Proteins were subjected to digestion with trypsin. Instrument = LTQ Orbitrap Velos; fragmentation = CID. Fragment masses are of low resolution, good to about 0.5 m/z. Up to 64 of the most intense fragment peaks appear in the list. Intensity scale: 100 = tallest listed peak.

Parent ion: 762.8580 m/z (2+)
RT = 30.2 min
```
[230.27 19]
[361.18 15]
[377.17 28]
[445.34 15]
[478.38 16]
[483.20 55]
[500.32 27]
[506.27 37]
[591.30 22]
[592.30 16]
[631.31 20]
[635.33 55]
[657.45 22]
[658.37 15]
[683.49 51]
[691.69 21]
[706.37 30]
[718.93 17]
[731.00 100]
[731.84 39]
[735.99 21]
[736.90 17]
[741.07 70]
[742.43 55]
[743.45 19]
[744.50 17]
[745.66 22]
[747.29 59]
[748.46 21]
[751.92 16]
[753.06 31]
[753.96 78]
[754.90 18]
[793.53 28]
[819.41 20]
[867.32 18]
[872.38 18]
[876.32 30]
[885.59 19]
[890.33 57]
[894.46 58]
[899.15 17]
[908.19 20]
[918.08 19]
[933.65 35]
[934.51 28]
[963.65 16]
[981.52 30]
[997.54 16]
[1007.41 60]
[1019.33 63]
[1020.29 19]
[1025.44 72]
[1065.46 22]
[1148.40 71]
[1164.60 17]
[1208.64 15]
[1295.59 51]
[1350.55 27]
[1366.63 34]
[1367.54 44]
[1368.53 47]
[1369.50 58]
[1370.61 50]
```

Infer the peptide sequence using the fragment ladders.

At charge 2+, a precursor m/z of 762.8580 gives a neutral mass of 1523.701 Da.

y series | from C-terminus | start H2O + H+ (19.018):
y? 500.32: +481.30 = a gap (residues unknown)
y? 631.31: +130.99 = M
y? 819.41: +188.10 = a mass that would fit G + M, or S + T
y? 890.33: +70.92 = A
y? 1019.33: +129.00 = E
y? 1148.40: +129.07 = E
Interval from the last y ion to the full peptide (MH+): 376.31 = F with the terminal +229.16

b ions: N-terminus first, starting mass one proton (1.007):
b1 377.17: +376.16 = F with the terminal +229.16
b2 506.27: +129.10 = E
b3 635.33: +129.06 = E
b4 706.37: +71.04 = A
b6 894.46: +188.09 = a mass that would fit G + M, or S + T
b7 1025.44: +130.98 = M
b9 1350.55: +325.11 = a mass that would fit C(+125.05) + P
From the last b ion to the whole peptide (MH+, less water): 156.15 = R

Putting the steps together: [TMT6plex]-FEEA<gap 188.09>M<gap 325.11>R. This is not a full sequence.

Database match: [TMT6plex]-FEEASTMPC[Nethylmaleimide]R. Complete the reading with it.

188.09 Da is ST, whose residues add up to 188.080.
325.11 Da is PC[Nethylmaleimide], whose residues add up to 325.110.
The peptide's calculated mass is 1523.695 Da.

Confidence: 0.99
Peak annotations:
m/z 377.17: b1
m/z 478.38: a2
m/z 483.20: y3-NH3
m/z 500.32: y3
m/z 506.27: b2
m/z 631.31: y4
m/z 635.33: b3
m/z 706.37: b4
m/z 753.96: p-H2O++
m/z 819.41: y6
m/z 872.38: y7-H2O
m/z 876.32: b6-H2O
m/z 890.33: y7
m/z 894.46: b6
m/z 1007.41: b7-H2O
m/z 1019.33: y8
m/z 1020.29: y8 iso1
m/z 1025.44: b7
m/z 1148.40: y9
m/z 1350.55: b9